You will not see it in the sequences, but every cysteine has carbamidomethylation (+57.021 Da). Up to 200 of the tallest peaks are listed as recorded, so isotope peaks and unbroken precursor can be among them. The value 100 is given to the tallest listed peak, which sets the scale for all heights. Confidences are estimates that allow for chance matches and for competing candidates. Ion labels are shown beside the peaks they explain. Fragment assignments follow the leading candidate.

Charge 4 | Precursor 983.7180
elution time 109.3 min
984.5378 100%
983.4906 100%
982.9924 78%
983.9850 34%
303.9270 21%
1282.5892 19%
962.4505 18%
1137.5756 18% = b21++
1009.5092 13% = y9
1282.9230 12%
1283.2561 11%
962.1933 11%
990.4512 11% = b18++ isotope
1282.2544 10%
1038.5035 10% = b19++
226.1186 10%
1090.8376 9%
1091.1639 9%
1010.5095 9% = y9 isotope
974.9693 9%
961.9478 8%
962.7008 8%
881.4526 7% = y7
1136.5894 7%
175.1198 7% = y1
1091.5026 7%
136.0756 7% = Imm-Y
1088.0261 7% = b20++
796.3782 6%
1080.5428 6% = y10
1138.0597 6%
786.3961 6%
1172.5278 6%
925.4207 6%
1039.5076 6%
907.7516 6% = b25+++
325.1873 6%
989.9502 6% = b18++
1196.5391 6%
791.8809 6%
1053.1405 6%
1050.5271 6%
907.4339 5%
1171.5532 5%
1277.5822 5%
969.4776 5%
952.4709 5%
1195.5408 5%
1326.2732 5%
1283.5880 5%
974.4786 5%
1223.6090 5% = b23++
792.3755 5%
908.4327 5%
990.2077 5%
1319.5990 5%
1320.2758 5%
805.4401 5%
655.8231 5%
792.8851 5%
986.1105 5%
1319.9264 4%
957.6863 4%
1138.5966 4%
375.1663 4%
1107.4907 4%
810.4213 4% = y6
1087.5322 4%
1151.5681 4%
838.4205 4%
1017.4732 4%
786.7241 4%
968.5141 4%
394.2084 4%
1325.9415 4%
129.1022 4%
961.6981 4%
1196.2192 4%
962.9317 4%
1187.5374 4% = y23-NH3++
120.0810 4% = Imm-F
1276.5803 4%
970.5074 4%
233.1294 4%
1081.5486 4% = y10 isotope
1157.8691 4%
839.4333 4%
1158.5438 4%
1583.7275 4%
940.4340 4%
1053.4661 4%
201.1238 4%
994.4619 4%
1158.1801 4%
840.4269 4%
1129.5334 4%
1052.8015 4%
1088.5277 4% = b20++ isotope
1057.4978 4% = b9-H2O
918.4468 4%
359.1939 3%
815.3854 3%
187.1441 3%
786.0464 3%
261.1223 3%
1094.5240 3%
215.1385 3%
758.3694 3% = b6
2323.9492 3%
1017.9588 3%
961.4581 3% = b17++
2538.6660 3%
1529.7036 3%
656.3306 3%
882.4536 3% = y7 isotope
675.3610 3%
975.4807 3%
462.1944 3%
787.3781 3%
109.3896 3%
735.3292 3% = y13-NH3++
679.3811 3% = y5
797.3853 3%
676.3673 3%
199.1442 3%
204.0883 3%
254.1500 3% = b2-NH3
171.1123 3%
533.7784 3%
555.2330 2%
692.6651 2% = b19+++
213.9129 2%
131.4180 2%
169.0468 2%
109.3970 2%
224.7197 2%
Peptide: IR[+0.9840]DEDKESTFGYVHGVSGPVVTACDMAGAAMYELVR [35%]

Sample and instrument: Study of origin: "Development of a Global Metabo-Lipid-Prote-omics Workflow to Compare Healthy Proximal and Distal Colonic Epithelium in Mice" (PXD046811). The sample under study is from Mus musculus. Conditions of this sample: genotype: wild type; health: healthy. enzyme=trypsin. The instrument in this experiment was Q Exactive HF-X; ions were fragmented by HCD.